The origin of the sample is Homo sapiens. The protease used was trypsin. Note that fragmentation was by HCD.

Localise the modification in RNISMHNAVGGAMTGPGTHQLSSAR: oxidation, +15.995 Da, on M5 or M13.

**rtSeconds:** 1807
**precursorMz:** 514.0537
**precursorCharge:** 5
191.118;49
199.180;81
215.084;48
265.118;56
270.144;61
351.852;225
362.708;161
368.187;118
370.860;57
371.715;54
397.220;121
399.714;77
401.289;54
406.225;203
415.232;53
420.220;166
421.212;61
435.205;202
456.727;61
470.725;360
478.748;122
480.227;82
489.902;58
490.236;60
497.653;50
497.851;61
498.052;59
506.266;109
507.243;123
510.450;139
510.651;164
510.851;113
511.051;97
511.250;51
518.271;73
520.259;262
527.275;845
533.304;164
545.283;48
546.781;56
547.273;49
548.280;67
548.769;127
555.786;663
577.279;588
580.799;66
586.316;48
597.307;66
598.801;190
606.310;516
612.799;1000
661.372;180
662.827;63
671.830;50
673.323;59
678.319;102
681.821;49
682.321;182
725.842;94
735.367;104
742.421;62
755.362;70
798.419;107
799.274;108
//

A modification at M5 accounts for b8++ at 470.725, b11++ at 577.279 and b12++ at 612.799, whereas one at M13 does not. M5 is the modified position, so the peptide reads RNISM(+15.99)HNAVGGAMTGPGTHQLSSAR.

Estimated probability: 0.99
Peak annotations:
y10+++	351.852
y11+++	370.860
y7++	399.714
y4	420.220
b7++	435.205
b8++	470.725
y9++	478.748
precursor-H2O^5	510.450
precursor-NH3^5	510.651
precursor-NH3^5 iso1	510.851
precursor-NH3^5 iso2	511.051
b9-H2O++	511.250
y10-H2O++	518.271
b9++	520.259
y10++	527.275
y5	533.304
y11-H2O++	546.781
y11-NH3++	547.273
b10++	548.769
y11++	555.786
b11++	577.279
y12-H2O++	597.307
y12++	606.310
b12++	612.799
y13-H2O++	662.827
y13++	671.830
b13++	678.319
b6	755.362
y7	798.419